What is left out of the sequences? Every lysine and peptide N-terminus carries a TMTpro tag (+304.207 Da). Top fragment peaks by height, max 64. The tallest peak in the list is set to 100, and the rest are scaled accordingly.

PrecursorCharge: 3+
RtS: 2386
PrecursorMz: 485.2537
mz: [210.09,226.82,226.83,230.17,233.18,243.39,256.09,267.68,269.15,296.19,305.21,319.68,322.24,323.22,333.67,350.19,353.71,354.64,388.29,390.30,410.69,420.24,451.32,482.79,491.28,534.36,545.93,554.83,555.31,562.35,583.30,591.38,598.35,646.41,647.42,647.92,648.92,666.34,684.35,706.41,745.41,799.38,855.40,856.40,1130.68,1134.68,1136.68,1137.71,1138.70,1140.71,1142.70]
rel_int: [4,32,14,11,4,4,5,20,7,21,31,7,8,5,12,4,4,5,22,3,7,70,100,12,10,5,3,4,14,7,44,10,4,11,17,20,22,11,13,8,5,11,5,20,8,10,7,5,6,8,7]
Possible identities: {"DYTDGM[Oxidation]K": 0.99}
PTMs: oxidation on M6; Theoretical neutral mass: 1452.7416 Da; Precursor mass error: -1.6 ppm; Backbone bonds with an ion: 6 of 6; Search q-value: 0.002; Residues whose order the peaks leave open: none
What each peak is: y1 (451.32), y2 (598.35), b1 (420.24), b2 (583.30), b3 (684.35), b4 (799.38), b5 (856.40), y2-CH4SO (534.36), y3-CH4SO (591.38), y3-NH3(2+) (319.68), y4-CH4SO (706.41), b3-H2O (666.34), a2 (555.31), whole tag (305.21)

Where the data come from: Proteins were subjected to digestion with trypsin. Recorded on Orbitrap Fusion Lumos.